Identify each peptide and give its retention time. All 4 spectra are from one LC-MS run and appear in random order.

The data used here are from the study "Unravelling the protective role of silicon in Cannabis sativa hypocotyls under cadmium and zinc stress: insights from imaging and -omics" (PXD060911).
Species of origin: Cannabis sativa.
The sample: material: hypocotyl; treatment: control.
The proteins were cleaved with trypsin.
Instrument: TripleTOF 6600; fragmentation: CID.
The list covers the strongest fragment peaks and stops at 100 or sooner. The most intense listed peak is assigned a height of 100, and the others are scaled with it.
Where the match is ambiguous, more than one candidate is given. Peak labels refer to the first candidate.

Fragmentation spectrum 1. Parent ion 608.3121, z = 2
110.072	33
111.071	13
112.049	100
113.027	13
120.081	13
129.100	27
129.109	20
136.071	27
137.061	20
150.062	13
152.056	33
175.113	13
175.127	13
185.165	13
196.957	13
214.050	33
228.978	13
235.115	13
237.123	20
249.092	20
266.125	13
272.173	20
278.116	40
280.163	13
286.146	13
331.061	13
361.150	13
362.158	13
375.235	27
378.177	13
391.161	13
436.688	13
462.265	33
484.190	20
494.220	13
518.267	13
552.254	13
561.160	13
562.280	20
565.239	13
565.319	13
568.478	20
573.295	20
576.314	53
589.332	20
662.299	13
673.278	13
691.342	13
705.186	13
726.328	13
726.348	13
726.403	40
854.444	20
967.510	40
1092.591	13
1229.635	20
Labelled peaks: 375.235 = y3, 589.332 = y5, 726.403 = y6, 854.444 = y7, 249.092 = b2, 726.348 = b6, 576.314 = prec-CH4SO²⁺, 110.072 = imm(H)
Possible peptides: {"TM[Oxidation]IQHVDLSR": "99%"}
Retention time: 18.4 min

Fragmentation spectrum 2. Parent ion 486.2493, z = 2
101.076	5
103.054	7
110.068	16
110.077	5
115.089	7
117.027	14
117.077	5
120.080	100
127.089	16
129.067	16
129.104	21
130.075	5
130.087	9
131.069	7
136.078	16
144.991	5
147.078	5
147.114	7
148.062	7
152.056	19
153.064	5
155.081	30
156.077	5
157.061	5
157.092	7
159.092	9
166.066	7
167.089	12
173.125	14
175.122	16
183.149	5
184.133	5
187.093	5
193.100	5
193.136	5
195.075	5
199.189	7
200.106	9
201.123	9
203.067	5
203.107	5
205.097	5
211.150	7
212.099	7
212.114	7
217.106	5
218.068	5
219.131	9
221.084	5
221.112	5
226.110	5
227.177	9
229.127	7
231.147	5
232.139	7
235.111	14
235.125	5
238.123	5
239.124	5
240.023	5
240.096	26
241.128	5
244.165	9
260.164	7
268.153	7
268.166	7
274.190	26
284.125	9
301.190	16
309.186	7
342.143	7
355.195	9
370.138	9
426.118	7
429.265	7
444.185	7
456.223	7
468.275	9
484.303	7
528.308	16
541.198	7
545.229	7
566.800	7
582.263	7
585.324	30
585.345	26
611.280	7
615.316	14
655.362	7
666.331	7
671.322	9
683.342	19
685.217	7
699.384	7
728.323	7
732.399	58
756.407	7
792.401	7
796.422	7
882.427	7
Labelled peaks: 147.114 = y1, 244.165 = y2, 301.190 = y3, 528.308 = y5, 585.345 = y6, 732.399 = y7, 240.096 = b2, 444.185 = b4, 671.322 = b6, 728.323 = b7, 130.087 = y1-NH3, 370.138 = b3-NH3, 541.198 = b5-NH3, 212.099 = a2, 268.166 = internal LGP, 120.080 = imm(F)
Possible peptides: {"[Gln->pyro-Glu]-QQFGNLGPK": "95%"}
Retention time: 36.5 min

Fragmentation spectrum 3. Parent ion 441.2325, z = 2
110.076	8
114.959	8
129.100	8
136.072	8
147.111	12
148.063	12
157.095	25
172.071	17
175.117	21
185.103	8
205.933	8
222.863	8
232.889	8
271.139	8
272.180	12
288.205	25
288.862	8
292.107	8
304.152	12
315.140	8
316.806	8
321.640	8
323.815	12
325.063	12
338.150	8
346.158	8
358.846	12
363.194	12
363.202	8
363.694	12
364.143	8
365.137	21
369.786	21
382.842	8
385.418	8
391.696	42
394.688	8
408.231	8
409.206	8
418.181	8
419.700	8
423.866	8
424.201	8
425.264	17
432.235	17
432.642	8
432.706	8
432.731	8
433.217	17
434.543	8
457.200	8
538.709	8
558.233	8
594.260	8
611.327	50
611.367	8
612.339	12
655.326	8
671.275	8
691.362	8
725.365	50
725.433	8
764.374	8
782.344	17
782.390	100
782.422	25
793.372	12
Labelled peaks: 175.117 = y1, 288.205 = y2, 425.264 = y3, 611.327 = y5, 725.365 = y6, 363.194 = y6²⁺, 782.390 = y7, 391.696 = y7²⁺, 157.095 = b2, 271.139 = b3, 457.200 = b5, 594.260 = b6, 408.231 = y3-NH3, 764.374 = y7-H2O, 129.100 = a2, 432.235 = prec-H2O²⁺, 172.071 = internal GN
Possible peptides: {"VGNGEHLR": "95%"}
Retention time: 9.8 min

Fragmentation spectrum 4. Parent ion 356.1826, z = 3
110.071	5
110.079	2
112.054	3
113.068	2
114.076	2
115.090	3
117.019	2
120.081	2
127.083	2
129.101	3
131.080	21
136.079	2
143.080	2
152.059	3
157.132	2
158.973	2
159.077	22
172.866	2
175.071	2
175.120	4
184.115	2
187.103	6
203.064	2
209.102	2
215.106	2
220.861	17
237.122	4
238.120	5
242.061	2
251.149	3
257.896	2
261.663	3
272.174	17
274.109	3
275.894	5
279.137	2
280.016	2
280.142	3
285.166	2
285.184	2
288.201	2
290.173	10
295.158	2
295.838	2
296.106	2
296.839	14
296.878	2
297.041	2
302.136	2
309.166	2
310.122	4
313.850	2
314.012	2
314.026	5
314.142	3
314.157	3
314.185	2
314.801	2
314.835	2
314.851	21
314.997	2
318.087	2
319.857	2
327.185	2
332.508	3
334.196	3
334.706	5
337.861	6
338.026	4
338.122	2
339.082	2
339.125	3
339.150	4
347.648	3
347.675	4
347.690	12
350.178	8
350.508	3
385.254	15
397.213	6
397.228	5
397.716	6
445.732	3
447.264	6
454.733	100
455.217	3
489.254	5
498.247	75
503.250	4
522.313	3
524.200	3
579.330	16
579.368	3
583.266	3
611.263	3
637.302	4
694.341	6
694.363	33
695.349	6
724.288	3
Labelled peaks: 175.120 = y1, 272.174 = y2, 385.254 = y3, 522.313 = y4, 261.663 = y4²⁺, 579.330 = y5, 290.173 = y5²⁺, 694.363 = y6, 347.690 = y6²⁺, 397.213 = y7²⁺, 454.733 = y8²⁺, 498.247 = y9²⁺, 159.077 = b2, 274.109 = b3, 445.732 = y8-H2O²⁺, 131.080 = a2, 350.178 = prec-H2O³⁺, 350.508 = prec-NH3³⁺, 251.149 = internal HL, 302.136 = internal SDV, 110.071 = imm(H), 397.716 = y7²⁺ M+1
Possible peptides: {"ASDVDGHLPR": "99%"}
Retention time: 15.0 min